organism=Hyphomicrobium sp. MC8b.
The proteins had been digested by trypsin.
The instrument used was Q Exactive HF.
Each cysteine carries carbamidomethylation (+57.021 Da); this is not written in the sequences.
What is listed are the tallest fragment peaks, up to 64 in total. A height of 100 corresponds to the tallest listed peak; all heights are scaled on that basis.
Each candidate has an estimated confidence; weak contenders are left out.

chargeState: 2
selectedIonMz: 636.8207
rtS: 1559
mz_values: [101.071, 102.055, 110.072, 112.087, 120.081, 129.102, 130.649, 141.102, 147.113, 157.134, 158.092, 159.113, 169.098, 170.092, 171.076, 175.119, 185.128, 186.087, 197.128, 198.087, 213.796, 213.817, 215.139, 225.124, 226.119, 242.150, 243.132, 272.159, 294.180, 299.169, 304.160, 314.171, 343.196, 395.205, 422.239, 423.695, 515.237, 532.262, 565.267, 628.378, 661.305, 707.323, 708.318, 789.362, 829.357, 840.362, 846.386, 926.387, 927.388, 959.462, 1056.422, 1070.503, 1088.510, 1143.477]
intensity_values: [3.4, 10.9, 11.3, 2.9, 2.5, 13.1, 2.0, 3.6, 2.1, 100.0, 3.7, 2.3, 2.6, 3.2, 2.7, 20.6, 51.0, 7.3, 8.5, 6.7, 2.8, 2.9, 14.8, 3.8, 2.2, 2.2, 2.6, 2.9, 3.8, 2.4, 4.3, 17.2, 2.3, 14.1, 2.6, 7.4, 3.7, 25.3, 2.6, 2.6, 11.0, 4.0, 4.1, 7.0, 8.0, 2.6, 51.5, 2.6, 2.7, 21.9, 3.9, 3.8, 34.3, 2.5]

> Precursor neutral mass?
In daltons, 1271.627, from (m/z − 1.00728) × 2.

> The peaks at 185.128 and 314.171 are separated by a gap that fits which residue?
Gap: 129.043 | Match: glutamate (E) | Residue mass: 129.043

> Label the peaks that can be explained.
175.119 is y1, 395.205 is y3, 532.262 is y4, 661.305 is y5, 789.362 is y6, 846.386 is y7, 423.695 is y7^2, 959.462 is y8, 1088.510 is y9, 185.128 is b2, 314.171 is b3, 158.092 is y1-17, 515.237 is y4-17, 829.357 is y7-17, 1070.503 is y9-18, 157.134 is a2, 186.087 is GQ internal, 215.139 is LE-28 internal, 225.124 is LE-18 internal, 243.132 is LE internal, 299.169 is LGQ internal, 101.071 is Q immonium, 102.055 is E immonium, 110.072 is H immonium, 112.087 is R-17 immonium

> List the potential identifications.
1. ALELGQEHGYR, near certain

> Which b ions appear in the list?
b2 and b3.

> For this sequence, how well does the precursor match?
The computed m/z is 636.8202; the error is therefore +0.8 ppm.

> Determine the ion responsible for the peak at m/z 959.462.
At m/z 959.462 the ion is y8, which denotes the last 8 residues (LGQEHGYR), charge 1+.

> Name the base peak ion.
m/z 157.134 represents a2, namely the first 2 residues (AL), charge 1+, minus CO.